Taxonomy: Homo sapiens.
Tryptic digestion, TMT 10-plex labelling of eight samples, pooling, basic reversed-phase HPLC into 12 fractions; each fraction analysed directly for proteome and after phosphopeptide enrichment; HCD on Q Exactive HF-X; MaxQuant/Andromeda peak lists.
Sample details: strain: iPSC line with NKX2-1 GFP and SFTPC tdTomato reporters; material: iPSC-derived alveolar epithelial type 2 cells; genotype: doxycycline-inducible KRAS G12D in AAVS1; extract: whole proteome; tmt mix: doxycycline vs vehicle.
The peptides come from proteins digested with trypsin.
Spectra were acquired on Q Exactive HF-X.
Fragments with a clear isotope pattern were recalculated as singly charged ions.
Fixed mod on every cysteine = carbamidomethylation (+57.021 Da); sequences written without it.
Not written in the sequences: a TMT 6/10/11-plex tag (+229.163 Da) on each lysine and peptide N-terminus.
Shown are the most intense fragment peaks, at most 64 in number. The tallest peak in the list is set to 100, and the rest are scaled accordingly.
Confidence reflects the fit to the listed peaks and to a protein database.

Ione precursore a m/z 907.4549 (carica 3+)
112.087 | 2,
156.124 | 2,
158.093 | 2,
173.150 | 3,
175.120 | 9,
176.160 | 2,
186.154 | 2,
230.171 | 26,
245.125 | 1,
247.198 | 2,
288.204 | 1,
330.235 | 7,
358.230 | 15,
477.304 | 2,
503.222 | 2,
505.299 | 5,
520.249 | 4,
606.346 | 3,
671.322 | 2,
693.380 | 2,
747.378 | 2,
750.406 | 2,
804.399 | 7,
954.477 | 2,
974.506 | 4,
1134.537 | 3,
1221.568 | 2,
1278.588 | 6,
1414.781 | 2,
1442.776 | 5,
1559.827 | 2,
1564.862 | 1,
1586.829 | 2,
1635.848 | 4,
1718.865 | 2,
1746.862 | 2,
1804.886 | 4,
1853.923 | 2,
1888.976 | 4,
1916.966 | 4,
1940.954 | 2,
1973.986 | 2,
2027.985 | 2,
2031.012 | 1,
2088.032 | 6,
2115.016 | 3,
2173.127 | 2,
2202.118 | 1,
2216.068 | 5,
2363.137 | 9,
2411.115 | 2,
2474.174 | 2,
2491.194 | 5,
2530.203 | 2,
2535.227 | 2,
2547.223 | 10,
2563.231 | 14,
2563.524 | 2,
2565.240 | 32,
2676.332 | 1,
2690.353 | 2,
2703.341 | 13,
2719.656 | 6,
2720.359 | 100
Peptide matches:
1) QFTSSSSMKGSCGIGGGIGGGSSR, probability 0.99
Modifications: only the fixed ones
Calculated mass: 2719.3423 Da
Error: +0.2 ppm
Backbone bonds with an ion: 18 of 23
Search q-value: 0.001
Order not shown by the fragments: G13-I14, G19-S23
Labelled peaks:
ion	m/z
R-NH3 immonium	112.09
y_1-NH3	158.09
y_1	175.12
whole tag	230.17
y_2-NH3	245.13
a_1	330.24
b_1	358.23
a_2	477.30
y_6-NH3	503.22
b_2	505.30
y_6	520.25
b_3	606.35
b_4	693.38
y_9	747.38
b_10^2+	750.41
y_10	804.40
b_7	954.48
y_12	974.51
y_13	1134.54
y_14	1221.57
y_15	1278.59
a_9	1414.78
b_9	1442.78
b_11	1586.83
y_16	1635.85
a_12	1718.87
b_12	1746.86
y_18	1853.92
a_14	1888.98
b_14	1916.97
y_19	1940.95
b_15	1973.99
y_20	2027.99
b_16	2031.01
b_17	2088.03
y_21	2115.02
y_22	2216.07
y_23	2363.14
parent	2720.36